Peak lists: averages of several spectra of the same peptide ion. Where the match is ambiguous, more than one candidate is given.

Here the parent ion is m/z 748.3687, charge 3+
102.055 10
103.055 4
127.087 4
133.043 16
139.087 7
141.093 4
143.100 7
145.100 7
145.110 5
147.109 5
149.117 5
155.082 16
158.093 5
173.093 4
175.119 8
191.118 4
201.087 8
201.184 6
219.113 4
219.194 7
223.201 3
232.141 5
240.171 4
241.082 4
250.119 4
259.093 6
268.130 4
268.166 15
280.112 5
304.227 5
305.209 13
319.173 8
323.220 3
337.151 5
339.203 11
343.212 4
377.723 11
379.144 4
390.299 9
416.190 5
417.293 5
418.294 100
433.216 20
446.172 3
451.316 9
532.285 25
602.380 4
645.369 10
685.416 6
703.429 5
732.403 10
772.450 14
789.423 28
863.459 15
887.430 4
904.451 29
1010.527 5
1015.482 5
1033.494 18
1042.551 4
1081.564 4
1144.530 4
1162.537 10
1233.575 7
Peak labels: {"immonium E": 102.06, "immonium C(cam)": 133.04, "y1-NH3": 158.09, "internal-AE-CO": 173.09, "y1": 175.12, "internal-FA-CO": 191.12, "internal-AE": 201.09, "internal-FA": 219.11, "y2": 232.14, "internal-EE-H2O": 241.08, "internal-EE": 259.09, "cleaved tag": 305.21, "y3": 319.17, "internal-C[Carbamidomethyl]FA": 379.14, "a1": 390.30, "y4-NH3": 416.19, "b1": 418.29, "y4": 433.22, "internal-PSTC[Carbamidomethyl]": 446.17, "y5": 532.29, "b3": 602.38, "y6": 645.37, "b4-H2O": 685.42, "b4": 703.43, "y7": 732.40, "y8": 789.42, "b5": 863.46, "y9-NH3": 887.43, "y9": 904.45, "b6": 1010.53, "y10-H2O": 1015.48, "y10": 1033.49, "b7": 1081.56, "y11-H2O": 1144.53, "y11": 1162.54, "y12": 1233.58}
Candidates:
1) [iTRAQ8plex]-LPSTC[Carbamidomethyl]FAEEN[Deamidated]GSIVNSGR (confident)
PTMs: an iTRAQ 8-plex tag on the N-terminus, carbamidomethylation on C5 and deamidation on N10
Theoretical neutral mass: 2242.0843 Da
Intensity explained: 70%
Organism: Escherichia coli

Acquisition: Species sampled: Escherichia coli. Fragmentation: HCD.